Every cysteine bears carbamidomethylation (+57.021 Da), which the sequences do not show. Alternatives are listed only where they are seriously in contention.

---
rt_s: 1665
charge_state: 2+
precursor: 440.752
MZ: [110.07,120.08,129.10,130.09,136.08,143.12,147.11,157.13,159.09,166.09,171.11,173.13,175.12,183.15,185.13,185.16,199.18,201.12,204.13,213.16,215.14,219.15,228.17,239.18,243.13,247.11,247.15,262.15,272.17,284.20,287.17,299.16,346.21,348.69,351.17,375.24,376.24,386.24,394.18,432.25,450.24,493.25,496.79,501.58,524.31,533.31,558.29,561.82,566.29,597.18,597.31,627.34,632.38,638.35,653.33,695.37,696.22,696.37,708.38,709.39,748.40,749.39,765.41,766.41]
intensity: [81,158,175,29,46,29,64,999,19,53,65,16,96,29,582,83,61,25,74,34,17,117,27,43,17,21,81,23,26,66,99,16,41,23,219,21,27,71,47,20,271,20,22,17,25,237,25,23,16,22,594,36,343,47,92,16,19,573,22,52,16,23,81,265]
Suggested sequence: ALVFVM[Oxidation]GK (confidence 0.99)
Modifications: oxidation on M6
Intensity explained: 75%
Backbone bonds with an ion: 6 of 7
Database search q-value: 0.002
Measured neutral mass: 879.489 Da
Peaks accounted for:
- y1, 147.11
- y2, 204.13
- y3, 351.17
- y4, 450.24
- y5, 597.31
- y5(2+), 299.16
- y6, 696.37
- y6(2+), 348.69
- b2, 185.13
- b3, 284.20
- y1-H2O, 129.10
- y1-NH3, 130.09
- y3-CH4SO, 287.17
- y4-CH4SO, 386.24
- y5-CH4SO, 533.31
- y6-CH4SO, 632.38
- a2, 157.13
- LV internal, 213.16
- VF-CO internal, 219.15
- VM[Oxidation] internal, 247.11
- VF internal, 247.15
- VFV internal, 346.21
- FVM[Oxidation] internal, 394.18
- VFVM[Oxidation] internal, 493.25
- F immonium, 120.08

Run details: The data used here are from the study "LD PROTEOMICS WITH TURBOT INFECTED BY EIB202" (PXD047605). Biological source: Scophthalmus maximus. Recorded for this sample: material: liver lipid droplets; time: 48 hours post-injection; treatment: PBS injection (control). Digestion enzyme: trypsin. The spectra come from Q Exactive HF, and fragmentation was by HCD.